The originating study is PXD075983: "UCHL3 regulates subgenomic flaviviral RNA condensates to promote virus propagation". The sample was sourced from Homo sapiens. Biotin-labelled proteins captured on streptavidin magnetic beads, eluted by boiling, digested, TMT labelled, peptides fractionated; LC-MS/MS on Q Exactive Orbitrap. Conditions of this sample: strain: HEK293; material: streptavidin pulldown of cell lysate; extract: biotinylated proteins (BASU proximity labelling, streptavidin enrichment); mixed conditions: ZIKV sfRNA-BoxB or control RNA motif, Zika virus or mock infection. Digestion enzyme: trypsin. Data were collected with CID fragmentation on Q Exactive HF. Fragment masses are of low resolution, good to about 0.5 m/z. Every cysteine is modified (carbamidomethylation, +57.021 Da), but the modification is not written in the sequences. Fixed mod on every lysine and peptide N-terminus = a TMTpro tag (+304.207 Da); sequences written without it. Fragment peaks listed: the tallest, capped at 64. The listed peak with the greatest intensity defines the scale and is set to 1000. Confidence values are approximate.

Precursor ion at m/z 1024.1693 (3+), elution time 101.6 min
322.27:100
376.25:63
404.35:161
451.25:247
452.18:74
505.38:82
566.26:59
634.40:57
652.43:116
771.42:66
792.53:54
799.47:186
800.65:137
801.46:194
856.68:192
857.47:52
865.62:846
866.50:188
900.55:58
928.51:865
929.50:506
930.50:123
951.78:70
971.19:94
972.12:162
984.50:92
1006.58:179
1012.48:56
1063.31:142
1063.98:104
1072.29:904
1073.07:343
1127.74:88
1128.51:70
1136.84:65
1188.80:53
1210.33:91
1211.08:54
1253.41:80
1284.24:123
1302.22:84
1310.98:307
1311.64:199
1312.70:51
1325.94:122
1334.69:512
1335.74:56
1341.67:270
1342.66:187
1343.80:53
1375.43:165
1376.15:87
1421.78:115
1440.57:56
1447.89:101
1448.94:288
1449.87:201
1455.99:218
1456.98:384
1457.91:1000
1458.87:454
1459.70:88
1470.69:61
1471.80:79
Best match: VTFFEPGSGDENGTSNKEDEFR [99%]
Modifications: only the fixed ones
Precursor mass error: +1.6 ppm
Intensity explained: 52%
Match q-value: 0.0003
Species: Homo sapiens
Neutral mass: 3069.486 Da
Fragment annotation:
322.27:100 = y2
376.25:63 = a1
404.35:161 = b1
451.25:247 = y3
452.18:74 = y3 iso1
505.38:82 = b2
566.26:59 = y4
634.40:57 = b3-H2O
652.43:116 = b3
771.42:66 = a4
792.53:54 = ?
799.47:186 = b4
800.65:137 = ?
801.46:194 = ?
856.68:192 = ?
857.47:52 = ?
865.62:846 = y12++
866.50:188 = ?
900.55:58 = a5
928.51:865 = b5
929.50:506 = b5 iso1
930.50:123 = ?
951.78:70 = y14++
971.19:94 = ?
972.12:162 = ?
984.50:92 = ?
1006.58:179 = ?
1012.48:56 = ?
1063.31:142 = ?
1063.98:104 = ?
1072.29:904 = y17++
1073.07:343 = ?
1127.74:88 = y6 or y18-H2O++
1128.51:70 = ?
1136.84:65 = y18++
1188.80:53 = b17++
1210.33:91 = y19++
1211.08:54 = ?
1253.41:80 = b18++
1284.24:123 = ?
1302.22:84 = ?
1310.98:307 = b19++
1311.64:199 = y8-NH3
1312.70:51 = y8-NH3 iso1
1325.94:122 = ?
1334.69:512 = ?
1335.74:56 = ?
1341.67:270 = b10
1342.66:187 = b10 iso1
1343.80:53 = ?
1375.43:165 = b20++
1376.15:87 = ?
1421.78:115 = ?
1440.57:56 = ?
1447.89:101 = ?
1448.94:288 = b21++
1449.87:201 = ?
1455.99:218 = ?
1456.98:384 = ?
1457.91:1000 = ?
1458.87:454 = ?
1459.70:88 = ?
1470.69:61 = b11
1471.80:79 = ?